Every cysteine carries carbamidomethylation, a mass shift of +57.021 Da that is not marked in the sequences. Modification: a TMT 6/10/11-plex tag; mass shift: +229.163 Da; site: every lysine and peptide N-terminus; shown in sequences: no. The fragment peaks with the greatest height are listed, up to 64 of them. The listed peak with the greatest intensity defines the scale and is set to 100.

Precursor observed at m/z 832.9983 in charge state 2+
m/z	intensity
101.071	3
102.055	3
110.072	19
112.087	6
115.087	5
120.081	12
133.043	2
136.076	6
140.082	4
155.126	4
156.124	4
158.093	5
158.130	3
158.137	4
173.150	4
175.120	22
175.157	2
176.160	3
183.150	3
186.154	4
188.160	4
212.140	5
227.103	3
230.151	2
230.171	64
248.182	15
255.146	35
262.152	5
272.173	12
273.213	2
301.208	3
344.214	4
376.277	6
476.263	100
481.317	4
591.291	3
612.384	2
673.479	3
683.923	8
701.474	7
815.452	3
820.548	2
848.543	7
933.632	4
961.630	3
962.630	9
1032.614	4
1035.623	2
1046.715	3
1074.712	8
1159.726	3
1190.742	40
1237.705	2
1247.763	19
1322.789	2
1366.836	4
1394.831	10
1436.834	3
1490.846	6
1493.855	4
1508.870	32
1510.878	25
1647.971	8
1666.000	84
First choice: NKFLIDGFPR
Estimated probability: 99%
Precursor mass error: +0.3 ppm; Intensity explained: 43%; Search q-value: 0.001; Organism: Homo sapiens
Identified fragments: imm R-NH3 112.087, imm F 120.081, y1-NH3 158.093, y1 175.120, tag ion 230.171, y2-NH3 255.146, y2 272.173, b1 344.214, y4 476.263, y5 591.291, a2 673.479, b2 701.474, a3 820.548, b3 848.543, a4 933.632, b4 961.630, a5 1046.715, b5 1074.712

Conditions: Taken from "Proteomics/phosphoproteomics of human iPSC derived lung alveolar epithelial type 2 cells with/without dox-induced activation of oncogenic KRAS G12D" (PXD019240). This one is from Homo sapiens. Conditions of this sample: strain: iPSC line with NKX2-1 GFP and SFTPC tdTomato reporters; material: iPSC-derived alveolar epithelial type 2 cells; genotype: doxycycline-inducible KRAS G12D in AAVS1; extract: whole proteome; tmt mix: doxycycline vs vehicle. The proteins had been digested by trypsin. The instrument was Q Exactive HF-X. Peaks come from MaxQuant's processed lists, in which most multiply charged fragments are given as 1+.